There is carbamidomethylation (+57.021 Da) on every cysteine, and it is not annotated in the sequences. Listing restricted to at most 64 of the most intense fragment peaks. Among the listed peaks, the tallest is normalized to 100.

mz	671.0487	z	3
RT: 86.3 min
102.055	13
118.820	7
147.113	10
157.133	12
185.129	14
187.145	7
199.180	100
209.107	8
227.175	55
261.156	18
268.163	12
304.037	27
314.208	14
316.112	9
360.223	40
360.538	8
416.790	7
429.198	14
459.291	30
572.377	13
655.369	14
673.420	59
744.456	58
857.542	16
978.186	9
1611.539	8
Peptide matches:
1) LIIAEDLEGEALATIVVNK	99%
Modified residues: none
Formula: C90H155N21O30
Error: -0.3 ppm
Cleavages seen: 10 of 18
Source protein: Chaperonin GroEL (groEL, A0A2R4VY94)
Residues: 247-265
Precursor neutral mass: 2010.124 Da
Residues whose order the peaks leave open: I3-D6, L7-A11
Labelled peaks: 199.180 is a2; 673.420 is y6; 744.456 is y7; 227.175 is b2; 360.223 is y3; 459.291 is y4; 261.156 is y2; 857.542 is y8; 429.198 is int(IAED); 314.208 is int(TIV); 185.129 is int(IA); 655.369 is b6; 572.377 is y5; 102.055 is imm(E); 157.133 is int(IA-CO); 147.113 is y1; 316.112 is int(AED)

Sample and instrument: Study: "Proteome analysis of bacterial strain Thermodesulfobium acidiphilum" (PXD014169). Species sampled: Thermodesulfobium acidiphilum. The sample: run type: fraction series; strain: 3127-1; material: cells; extract: tryptic peptides, SCX fractionated. Peptides were produced with trypsin as the protease. The mass spectrometer used was Q Exactive, with HCD as the fragmentation method.